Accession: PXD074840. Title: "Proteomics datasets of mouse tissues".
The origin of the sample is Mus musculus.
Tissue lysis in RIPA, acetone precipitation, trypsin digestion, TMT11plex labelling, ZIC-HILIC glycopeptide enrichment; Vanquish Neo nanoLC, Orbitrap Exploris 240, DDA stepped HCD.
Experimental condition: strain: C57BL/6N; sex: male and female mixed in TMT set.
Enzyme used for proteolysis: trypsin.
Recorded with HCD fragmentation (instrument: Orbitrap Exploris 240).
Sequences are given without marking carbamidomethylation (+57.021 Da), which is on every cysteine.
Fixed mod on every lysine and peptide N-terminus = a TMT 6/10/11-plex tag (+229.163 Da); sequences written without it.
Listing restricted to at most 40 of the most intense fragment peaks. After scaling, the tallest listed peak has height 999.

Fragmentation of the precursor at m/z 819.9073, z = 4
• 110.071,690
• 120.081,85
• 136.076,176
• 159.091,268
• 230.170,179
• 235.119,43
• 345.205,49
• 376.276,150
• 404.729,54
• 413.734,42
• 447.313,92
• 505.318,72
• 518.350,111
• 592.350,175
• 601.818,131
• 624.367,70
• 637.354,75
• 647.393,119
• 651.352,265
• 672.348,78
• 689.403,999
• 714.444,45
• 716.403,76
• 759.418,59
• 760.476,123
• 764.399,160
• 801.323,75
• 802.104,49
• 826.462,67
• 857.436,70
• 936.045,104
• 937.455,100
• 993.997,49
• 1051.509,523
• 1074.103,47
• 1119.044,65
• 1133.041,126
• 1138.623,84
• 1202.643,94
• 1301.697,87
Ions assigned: imm. H = 110.071; imm. Y = 136.076; imm. W = 159.091; cleaved tag = 230.170; internal HP = 235.119; y4++ = 345.205; y1 = 376.276; y5-H2O++ = 404.729; y5++ = 413.734; y2 = 505.318; y3 = 592.350; b5++ = 601.818; b6++ = 651.352; y4 = 689.403; b8++ = 764.399; internal PEWCLD = 801.323; y5 = 826.462; b9++ = 857.436; b10++ = 937.455; b11++ = 993.997; b12++ = 1051.509; b13++ = 1133.041; b6 = 1301.697
Peptide: YECYKVPEWCLDYWHPSEK
Probability: 99%
Monoisotopic mass: 3275.6029 Da
Intensity explained: 77%
Cleavages seen: 13 of 18
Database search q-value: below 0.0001
Protein: NADH dehydrogenase [ubiquinone] 1 beta subcomplex subunit 9 (Ndufb9, Q9CQJ8)
Species: Mus musculus
Observed mass: 3275.600 Da
Stretches of unproven order: Y1-K5, P7-E8